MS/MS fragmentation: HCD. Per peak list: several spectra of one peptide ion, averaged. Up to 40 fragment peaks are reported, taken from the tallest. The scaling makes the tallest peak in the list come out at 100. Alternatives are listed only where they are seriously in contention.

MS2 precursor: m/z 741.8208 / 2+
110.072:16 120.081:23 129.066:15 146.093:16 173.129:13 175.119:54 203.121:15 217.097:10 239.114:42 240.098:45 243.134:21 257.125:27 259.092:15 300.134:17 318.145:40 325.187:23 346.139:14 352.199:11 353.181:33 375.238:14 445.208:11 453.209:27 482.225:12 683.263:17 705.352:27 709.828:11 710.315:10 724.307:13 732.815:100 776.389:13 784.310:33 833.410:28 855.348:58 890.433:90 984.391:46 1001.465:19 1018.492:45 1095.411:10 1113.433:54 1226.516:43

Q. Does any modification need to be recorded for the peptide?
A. Yep: formylation on S8.

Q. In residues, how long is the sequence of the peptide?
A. 12 amino acid residues.

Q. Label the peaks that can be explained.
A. 732.815 = p-H2O^2+, 855.348 = y7, 1113.433 = y9, 175.119 = y1, 984.391 = y8, 240.098 = b2-NH3, 1226.516 = y10, 239.114 = b2-H2O, 784.310 = y6, 353.181 = b3-NH3, 453.209 = y3, 257.125 = b2, 243.134 = IE internal, 683.263 = y5, 259.092 = EE internal, 482.225 = b4-NH3, 352.199 = b3-H2O

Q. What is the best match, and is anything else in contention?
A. QQIEEATS[+27.9949]DYDR (0.98)

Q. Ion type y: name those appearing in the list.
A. y1, y3, y5, y6, y7, y8, y9 and y10.

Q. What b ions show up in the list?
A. b2.

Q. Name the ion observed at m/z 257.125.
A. The peak at m/z 257.125 comes from b2, that is, the first 2 residues (QQ), charge 1+.